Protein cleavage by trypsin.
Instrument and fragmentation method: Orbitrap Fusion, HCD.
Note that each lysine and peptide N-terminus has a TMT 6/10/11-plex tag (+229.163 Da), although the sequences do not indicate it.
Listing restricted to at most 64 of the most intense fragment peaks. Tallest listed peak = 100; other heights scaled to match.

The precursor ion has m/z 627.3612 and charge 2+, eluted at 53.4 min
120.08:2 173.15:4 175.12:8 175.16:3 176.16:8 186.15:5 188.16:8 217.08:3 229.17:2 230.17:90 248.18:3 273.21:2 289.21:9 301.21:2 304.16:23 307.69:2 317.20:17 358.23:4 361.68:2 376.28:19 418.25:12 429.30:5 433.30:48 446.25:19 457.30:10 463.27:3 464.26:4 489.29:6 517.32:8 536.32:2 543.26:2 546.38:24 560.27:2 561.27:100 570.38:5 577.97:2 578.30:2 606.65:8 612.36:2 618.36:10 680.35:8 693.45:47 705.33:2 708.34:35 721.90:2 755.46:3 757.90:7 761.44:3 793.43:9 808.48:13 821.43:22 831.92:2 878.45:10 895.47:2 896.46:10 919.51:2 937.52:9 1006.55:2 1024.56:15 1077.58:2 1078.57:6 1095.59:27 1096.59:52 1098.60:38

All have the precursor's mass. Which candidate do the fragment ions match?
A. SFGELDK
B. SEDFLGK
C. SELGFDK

Answer: B
Match counts for b and y ions: 4 for A, 12 for B and 6 for C.

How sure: confident
Annotated peaks: 561.27 b3, 230.17 whole tag, 433.30 y2, 693.45 y4, 708.34 b4, 546.38 y3, 821.43 b5, 376.28 y1, 446.25 b2, 317.20 b1, 808.48 y5, 418.25 a2, 878.45 b6, 618.36 parent-H2O(2+), 289.21 a1, 793.43 a5, 937.52 y6, 680.35 a4, 543.26 b3-H2O, 120.08 immonium F, 919.51 y6-H2O